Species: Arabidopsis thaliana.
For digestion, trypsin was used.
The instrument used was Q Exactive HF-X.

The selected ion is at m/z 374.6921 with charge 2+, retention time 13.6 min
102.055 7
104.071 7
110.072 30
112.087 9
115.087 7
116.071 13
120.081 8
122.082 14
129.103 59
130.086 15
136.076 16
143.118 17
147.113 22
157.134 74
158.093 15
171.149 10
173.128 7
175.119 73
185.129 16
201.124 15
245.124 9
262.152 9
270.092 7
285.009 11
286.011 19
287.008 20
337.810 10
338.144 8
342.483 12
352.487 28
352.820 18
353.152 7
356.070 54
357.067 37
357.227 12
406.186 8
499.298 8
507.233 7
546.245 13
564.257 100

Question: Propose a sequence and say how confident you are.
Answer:
  ALGTC[Carbamidomethyl]AR (90%)

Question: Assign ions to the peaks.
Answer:
175.119  y1
406.186  y3
507.233  y4
564.257  y5
185.129  b2
158.093  y1-NH3
546.245  y5-H2O
157.134  a2
112.087  immonium R-NH3

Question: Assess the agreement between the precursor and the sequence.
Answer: The m/z calculates to 374.6922, so the error is -0.1 ppm.

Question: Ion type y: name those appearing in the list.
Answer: y1, y3, y4 and y5.

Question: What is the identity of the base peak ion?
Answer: It is y5 at m/z 564.257: the last 5 residues (GTCAR), charge 1+.

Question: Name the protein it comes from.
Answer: Large ribosomal subunit protein uL16x (RPL10C, Q93W22), residues 122 to 128 (shared; other genes: 4).